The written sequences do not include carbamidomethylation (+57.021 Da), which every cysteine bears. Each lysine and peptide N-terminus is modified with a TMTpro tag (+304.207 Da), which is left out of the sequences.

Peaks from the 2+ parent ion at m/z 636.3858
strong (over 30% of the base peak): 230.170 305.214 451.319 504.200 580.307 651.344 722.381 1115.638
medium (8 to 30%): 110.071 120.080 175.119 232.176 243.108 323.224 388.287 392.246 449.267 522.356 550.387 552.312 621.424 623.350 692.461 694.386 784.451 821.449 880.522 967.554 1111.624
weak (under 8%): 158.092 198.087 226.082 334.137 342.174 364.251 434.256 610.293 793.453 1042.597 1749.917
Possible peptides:
* SGMAAVK (high)
Modified residues: only the fixed ones
Formula: C43[13C]14H100N10[15N]4O15S
Monoisotopic mass: 1270.7564 Da
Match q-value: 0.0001
Protein's organism: Mus musculus
Measured neutral mass: 1270.757 Da
What each peak is:
451.32 y1
550.39 y2
621.42 y3
692.46 y4
880.52 y6
392.25 b1
449.27 b2
580.31 b3
651.34 b4
722.38 b5
821.45 b6
364.25 a1
552.31 a3
623.35 a4
694.39 a5
793.45 a6
305.21 intact tag

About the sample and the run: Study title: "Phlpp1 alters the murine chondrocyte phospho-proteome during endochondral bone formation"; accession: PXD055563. The sample derives from Mus musculus. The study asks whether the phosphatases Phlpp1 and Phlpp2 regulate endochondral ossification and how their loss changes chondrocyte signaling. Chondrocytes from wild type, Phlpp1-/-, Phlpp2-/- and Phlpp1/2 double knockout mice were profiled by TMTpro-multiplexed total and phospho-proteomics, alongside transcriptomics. The sample: material: chondrocytes; extract: total protein (unenriched); fraction: 11. Enzyme used for proteolysis: trypsin. Measurements were performed with Orbitrap Fusion Lumos as the instrument.